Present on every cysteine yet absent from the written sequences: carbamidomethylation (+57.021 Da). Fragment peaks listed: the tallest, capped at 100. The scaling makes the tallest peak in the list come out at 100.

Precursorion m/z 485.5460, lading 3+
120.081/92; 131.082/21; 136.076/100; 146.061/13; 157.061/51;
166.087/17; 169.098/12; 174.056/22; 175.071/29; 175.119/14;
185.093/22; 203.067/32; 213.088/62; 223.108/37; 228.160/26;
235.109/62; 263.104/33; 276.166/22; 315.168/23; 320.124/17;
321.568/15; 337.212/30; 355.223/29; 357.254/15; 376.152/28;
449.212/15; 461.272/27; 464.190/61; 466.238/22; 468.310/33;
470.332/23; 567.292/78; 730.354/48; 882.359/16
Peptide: SDPDYFYTW[Trp->Kynurenin]TR 90%
Calculated mass: 1453.6150 Da
Explained intensity: 42%
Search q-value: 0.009
Protein: Glucoamylase (glaA, P36914)
Protein's organism: Aspergillus oryzae
Measured neutral mass: 1453.616 Da
Ion assignments: 120.081 is immonium F; 136.076 is immonium Y; 175.071 is a2; 175.119 is y1; 203.067 is b2; 276.166 is y2; 376.152 is int PDY; 449.212 is y3-NH3; 466.238 is y3; 567.292 is y4; 730.354 is y5

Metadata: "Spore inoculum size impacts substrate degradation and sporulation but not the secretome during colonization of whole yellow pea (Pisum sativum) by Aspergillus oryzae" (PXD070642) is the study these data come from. Organisms in this study: Lathyrus oleraceus and Aspergillus oryzae RIB40. Aqueous extracts of colonized peas; SDC lysis, TCEP/CAA reduction-alkylation, Lys-C/trypsin digestion, C18 cleanup; nanoLC C18 85 min gradient, Orbitrap Exploris 480 DDA HCD, technical triplicates. Experimental condition: material: aqueous extract of colonized pea; time: 7 days; medium: whole yellow pea (solid-state fermentation). The proteins were cleaved with trypsin. MS/MS acquired on Orbitrap Exploris 480.